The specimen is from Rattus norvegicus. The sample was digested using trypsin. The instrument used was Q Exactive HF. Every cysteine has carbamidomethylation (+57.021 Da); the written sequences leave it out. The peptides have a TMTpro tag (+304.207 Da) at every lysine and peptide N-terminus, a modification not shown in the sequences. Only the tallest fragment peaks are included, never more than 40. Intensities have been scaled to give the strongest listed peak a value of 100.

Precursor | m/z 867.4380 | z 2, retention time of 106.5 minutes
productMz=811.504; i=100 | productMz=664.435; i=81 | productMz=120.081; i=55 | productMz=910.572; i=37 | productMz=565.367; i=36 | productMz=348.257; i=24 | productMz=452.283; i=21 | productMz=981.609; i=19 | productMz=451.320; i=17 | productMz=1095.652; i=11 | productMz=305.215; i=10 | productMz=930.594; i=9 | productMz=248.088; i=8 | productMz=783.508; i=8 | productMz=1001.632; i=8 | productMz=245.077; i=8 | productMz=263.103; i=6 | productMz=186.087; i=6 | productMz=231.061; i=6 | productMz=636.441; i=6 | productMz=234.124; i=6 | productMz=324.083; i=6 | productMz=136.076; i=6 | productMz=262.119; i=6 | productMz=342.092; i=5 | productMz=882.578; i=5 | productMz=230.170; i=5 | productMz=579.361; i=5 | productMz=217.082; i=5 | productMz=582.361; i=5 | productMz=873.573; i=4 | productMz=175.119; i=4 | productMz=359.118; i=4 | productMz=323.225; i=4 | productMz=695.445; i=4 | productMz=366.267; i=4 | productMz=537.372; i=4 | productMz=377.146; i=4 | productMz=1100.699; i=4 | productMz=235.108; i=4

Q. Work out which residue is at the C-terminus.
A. D = aspartate.

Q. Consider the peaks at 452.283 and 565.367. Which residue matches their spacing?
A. gap=113.084; residue=leucine or isoleucine (L/I); residue mass=113.084

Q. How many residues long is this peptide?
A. The peptide has 12 residues.

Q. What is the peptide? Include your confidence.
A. FLVFVANFDEND
Est. probability: 99%
Alternative assignments: n/a

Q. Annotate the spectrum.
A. y2 248.09; b1 452.28; b2 565.37; b3 664.44; b4 811.50; b5 910.57; b6 981.61; b7 1095.65; y2-NH3 231.06; y3-H2O 359.12; a2 537.37; a3 636.44; a4 783.51; a5 882.58; int AN 186.09; int DE-CO 217.08; int NF-CO 234.12; int FD-CO 235.11; int DE 245.08; int NF 262.12; int FD 263.10; int NFD 377.15; imm(F) 120.08; cleaved tag 305.22

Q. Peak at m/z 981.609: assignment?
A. That's b6 at m/z 981.609, in other words the first 6 residues (FLVFVA), charge 1+.

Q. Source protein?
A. Rab GDP dissociation inhibitor alpha (Gdi1, P50398), residues 143 to 154.

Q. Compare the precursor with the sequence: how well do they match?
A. m/z (calc) = 867.4389; error = -1.1 ppm.

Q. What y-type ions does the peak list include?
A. y2.